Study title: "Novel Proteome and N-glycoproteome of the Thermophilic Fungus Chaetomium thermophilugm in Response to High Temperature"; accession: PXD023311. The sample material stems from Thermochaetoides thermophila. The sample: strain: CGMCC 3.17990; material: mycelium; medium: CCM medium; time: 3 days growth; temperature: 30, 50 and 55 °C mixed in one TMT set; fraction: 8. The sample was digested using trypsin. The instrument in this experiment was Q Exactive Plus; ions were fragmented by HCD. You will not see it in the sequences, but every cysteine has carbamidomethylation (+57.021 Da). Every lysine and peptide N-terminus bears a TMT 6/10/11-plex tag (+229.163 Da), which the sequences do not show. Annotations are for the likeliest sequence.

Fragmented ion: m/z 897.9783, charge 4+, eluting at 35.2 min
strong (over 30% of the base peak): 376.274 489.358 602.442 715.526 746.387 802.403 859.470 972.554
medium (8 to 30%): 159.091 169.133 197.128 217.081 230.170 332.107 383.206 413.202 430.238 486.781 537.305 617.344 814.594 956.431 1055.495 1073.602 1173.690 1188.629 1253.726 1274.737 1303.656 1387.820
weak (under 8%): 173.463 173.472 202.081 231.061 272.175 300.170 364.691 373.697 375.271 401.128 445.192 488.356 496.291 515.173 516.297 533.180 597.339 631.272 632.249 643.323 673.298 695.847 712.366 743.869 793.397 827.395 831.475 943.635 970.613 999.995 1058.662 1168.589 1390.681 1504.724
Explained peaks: 376.274 [y1 +K], 489.358 [y2 +L], 602.442 [y3 +L], 715.526 [y4 +L], 814.594 [y5 +V], 943.635 [y6 +E], 1058.662 [y7 +D], 1173.690 [y8 +D], 1274.737 [y9 +T], 1387.820 [y10 +L], 516.297 [b3 +TGQ], 617.344 [b4 +T], 746.387 [b5 +E], 859.470 [b6 +L], 972.554 [b7 +L], 1073.602 [b8 +T], 1188.629 [b9 +D], 1303.656 [b10 +D], 1390.681 [b11 +S], 1504.724 [b12 +N], 831.475 [a6], 169.133 [internal PV-CO], 197.128 [internal PV], 202.081 [internal SN], 217.081 [internal TD], 231.061 [internal DD], 272.175 [internal WL-CO], 300.170 [internal WL], 332.107 [internal TDD], 383.206 [internal PVW], 413.202 [internal VSEP], 445.192 [internal LTDD], 496.291 [internal PVWL], 597.339 [internal PVWLT], 712.366 [internal PVWLTD], 159.091 [W immonium], 230.170 [whole tag]
Peptide call: TGQTELLTDDSNVSEPVWLTDDEVLLLK (99%)
Molecular formula: C153[13C]8H260N34[15N]2O55 | Theoretical neutral mass: 3587.8864 Da | Error: -0.6 ppm | Matched intensity: 81% | Protein: Chromatin modification-related protein EAF6 (CTHT_0056650, G0SCB7)